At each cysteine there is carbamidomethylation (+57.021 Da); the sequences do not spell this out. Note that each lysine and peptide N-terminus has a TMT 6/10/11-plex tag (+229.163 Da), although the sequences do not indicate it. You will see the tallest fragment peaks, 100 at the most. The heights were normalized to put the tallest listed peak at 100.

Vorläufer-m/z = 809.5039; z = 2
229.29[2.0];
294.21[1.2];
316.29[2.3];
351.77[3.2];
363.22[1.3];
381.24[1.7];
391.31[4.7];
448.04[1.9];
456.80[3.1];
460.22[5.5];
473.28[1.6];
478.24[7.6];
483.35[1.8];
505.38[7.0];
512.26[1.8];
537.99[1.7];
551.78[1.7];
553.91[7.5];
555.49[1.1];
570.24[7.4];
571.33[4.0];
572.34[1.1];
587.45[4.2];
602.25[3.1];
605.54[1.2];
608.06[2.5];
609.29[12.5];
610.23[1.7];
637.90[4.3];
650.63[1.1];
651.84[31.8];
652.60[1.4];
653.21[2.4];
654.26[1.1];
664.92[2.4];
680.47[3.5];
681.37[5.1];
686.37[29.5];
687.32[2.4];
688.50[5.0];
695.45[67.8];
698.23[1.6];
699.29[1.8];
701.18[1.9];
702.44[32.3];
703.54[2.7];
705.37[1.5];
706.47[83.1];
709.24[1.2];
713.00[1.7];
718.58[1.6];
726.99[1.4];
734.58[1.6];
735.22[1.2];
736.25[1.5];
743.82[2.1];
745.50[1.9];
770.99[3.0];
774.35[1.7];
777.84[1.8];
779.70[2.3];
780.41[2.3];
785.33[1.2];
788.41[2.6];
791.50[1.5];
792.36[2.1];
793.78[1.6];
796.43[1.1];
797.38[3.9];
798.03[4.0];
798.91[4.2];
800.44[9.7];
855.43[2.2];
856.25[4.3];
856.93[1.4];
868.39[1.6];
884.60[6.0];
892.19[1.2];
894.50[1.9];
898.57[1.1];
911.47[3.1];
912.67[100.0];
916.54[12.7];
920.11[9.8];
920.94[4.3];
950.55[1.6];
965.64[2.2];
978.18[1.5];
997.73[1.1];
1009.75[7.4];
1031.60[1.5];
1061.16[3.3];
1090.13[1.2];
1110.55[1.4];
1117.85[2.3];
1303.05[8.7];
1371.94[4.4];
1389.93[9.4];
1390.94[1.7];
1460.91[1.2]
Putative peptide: KDPLPPPVSPL 99%
Mods: only the fixed ones; Calculated monoisotopic mass: 1616.9907 Da; Mass error: +1.6 ppm; Explained intensity: 64%; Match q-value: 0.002; Protein: Uncharacterized protein (PAPYR_2234, A0ABQ8URQ0); Protein's organism: Paratrimastix pyriformis; Precursor neutral mass: 1616.993 Da
Assigned peaks:
912.67 b4
706.47 y7
695.45 b9^2+
702.44 b2
651.84 b8^2+
916.54 y9
609.29 y6
800.44 precursor-18^2+
1389.93 b9
1303.05 b8
1009.75 b5
884.60 a4
688.50 y7-18
1371.94 b9-18
587.45 b1
703.54 b2 isotope
316.29 y3
229.29 y2
1390.94 b9 isotope
610.23 y6 isotope

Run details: The sample comes from Paratrimastix pyriformis. Conditions of this sample: material: cells; tmt channels: differential centrifugation subcellular fractions (LOPIT). Proteins were digested with trypsin. These are CID spectra acquired on Orbitrap Fusion. The fragment scans are low resolution (about ±0.5 m/z).